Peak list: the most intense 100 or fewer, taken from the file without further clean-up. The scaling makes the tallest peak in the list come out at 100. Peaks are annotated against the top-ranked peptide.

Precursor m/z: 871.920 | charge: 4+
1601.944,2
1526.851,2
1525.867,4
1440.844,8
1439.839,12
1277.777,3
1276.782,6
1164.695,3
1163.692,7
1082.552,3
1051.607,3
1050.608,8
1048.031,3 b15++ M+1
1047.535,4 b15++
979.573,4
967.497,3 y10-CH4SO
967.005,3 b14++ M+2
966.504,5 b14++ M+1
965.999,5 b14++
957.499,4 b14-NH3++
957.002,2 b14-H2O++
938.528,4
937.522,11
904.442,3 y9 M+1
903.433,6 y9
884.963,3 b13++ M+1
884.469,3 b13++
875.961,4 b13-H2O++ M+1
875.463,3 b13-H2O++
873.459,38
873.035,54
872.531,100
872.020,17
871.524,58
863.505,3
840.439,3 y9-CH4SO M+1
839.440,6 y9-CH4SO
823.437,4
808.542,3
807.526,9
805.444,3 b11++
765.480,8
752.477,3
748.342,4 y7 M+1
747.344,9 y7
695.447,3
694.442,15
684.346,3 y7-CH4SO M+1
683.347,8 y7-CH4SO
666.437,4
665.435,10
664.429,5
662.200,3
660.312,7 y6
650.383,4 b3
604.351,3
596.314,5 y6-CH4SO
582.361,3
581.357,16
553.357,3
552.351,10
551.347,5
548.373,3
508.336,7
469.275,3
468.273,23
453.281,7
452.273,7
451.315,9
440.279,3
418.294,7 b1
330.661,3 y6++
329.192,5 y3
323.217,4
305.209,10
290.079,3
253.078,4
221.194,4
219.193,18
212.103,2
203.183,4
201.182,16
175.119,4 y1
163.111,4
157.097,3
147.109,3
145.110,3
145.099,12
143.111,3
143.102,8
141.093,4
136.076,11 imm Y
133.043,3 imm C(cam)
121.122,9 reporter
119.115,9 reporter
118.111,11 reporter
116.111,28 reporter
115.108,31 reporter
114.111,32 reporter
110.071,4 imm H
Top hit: (itraq8)-LTMPNIQIEHQGTYYC(cam)EAQGVSPSM(ox)PGR
Probability: 0.99
Other candidates: none
PTMs: an iTRAQ 8-plex tag on the N-terminus, carbamidomethylation on C16 and oxidation on M25
Molecular formula: C142[13C]7H234N41[15N]O48S3
Calculated mass: 3483.6528 Da
Explained intensity: 29%
Source protein: Basement membrane-specific heparan sulfate proteoglycan core protein (C7M84_024880, A0A3R7MHL2)
Taxon: Penaeus vannamei
Measured neutral mass: 3483.651 Da
Stretches of unproven order: T2-M3, P4-Q11, G12-T13, C16-Q19, G20-V21, P23-M25, P26-G27

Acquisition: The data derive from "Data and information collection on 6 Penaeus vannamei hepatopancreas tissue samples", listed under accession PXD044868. This sample is of Penaeus vannamei origin. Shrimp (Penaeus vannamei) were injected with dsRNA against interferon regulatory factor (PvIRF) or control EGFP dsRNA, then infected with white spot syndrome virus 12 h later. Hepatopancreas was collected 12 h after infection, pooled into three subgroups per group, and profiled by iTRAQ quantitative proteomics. Experimental condition: material: hepatopancreas; treatment: white spot syndrome virus infection; time: 12 h post infection. The protease used was trypsin. Analysis was carried out on Q Exactive HF.